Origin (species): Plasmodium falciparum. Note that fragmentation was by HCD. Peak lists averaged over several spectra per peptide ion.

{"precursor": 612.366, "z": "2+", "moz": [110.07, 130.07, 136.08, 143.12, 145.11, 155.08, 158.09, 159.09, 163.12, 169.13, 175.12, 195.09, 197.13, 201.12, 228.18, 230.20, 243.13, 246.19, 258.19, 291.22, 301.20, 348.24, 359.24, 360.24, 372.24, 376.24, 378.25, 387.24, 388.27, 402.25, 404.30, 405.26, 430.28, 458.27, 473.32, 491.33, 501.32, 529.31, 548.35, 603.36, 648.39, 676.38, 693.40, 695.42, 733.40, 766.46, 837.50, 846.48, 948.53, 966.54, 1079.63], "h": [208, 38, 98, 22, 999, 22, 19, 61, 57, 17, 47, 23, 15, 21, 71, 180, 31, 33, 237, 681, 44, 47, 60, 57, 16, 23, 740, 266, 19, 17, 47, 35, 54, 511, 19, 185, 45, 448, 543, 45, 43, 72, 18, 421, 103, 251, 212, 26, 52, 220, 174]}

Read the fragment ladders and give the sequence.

With a charge of 2+, the precursor at m/z 612.366 amounts to 1222.717 Da as a neutral molecule.

y fragments, read from the C-terminus, starting with one water and one proton (19.018):
y1 291.22: +272.20 = K(+144.10)
y2 378.25: +87.03 = S
y3 491.33: +113.08 = L/I
y4 548.35: +57.02 = G
y5 695.42: +147.07 = F
y6 766.46: +71.04 = A
y7 837.50: +71.04 = A
y8 966.54: +129.04 = E
Going from the last y ion to the whole peptide (MH+): 257.18 = L/I with the terminal +144.10

b series, read from the N-terminus, beginning at a proton (1.007):
b1 258.19: +257.18 = L/I with the terminal +144.10
b2 387.24: +129.05 = E
b3 458.27: +71.03 = A
b4 529.31: +71.04 = A
b5 676.38: +147.07 = F
b6 733.40: +57.02 = G
b7 846.48: +113.08 = L/I
From the last b ion to the whole peptide (MH+, less water): 359.23 = a gap consistent with K(+144.10) + S

For the matched peptide, [+144.1021]-IEAAFGLSK[+144.1021], the calculated mass is 1222.717 Da. These steps cannot tell L from I.

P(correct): 0.99
Assignments:
* 145.11 = cleaved tag
* 201.12 = LS internal
* 230.20 = a1
* 258.19 = b1
* 291.22 = y1
* 359.24 = a2
* 360.24 = y2-18
* 378.25 = y2
* 387.24 = b2
* 430.28 = a3
* 458.27 = b3
* 473.32 = y3-18
* 491.33 = y3
* 501.32 = a4
* 529.31 = b4
* 548.35 = y4
* 603.36 = p-18(2+)
* 648.39 = a5
* 676.38 = b5
* 695.42 = y5
* 733.40 = b6
* 766.46 = y6
* 837.50 = y7
* 846.48 = b7
* 948.53 = y8-18
* 966.54 = y8